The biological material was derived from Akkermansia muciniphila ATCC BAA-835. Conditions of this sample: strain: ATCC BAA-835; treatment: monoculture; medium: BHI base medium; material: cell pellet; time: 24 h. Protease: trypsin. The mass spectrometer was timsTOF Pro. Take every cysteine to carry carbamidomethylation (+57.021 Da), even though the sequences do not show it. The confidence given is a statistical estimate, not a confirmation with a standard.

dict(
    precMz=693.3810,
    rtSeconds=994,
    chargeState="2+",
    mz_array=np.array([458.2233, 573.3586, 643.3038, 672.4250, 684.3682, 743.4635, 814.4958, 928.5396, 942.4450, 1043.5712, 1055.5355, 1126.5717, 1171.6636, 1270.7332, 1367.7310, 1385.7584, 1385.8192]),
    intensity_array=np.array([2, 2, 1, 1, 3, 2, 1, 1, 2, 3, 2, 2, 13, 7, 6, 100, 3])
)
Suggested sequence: DVKDNAAVEIAIK (0.99)
Mods: none; Chemical formula: C60H104N16O21; Share of listed intensity explained: 92%; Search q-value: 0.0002; Taxon: Akkermansia muciniphila; Cleavage: one end was not made by the enzyme; Order not shown by the fragments: I12-K13
Peaks accounted for: 458.2233 [b4], 573.3586 [y5], 643.3038 [b6], 672.4250 [y6], 743.4635 [y7], 814.4958 [y8], 928.5396 [y9], 942.4450 [b9], 1043.5712 [y10], 1055.5355 [b10], 1126.5717 [b11], 1171.6636 [y11], 1270.7332 [y12], 1385.7584 [parent]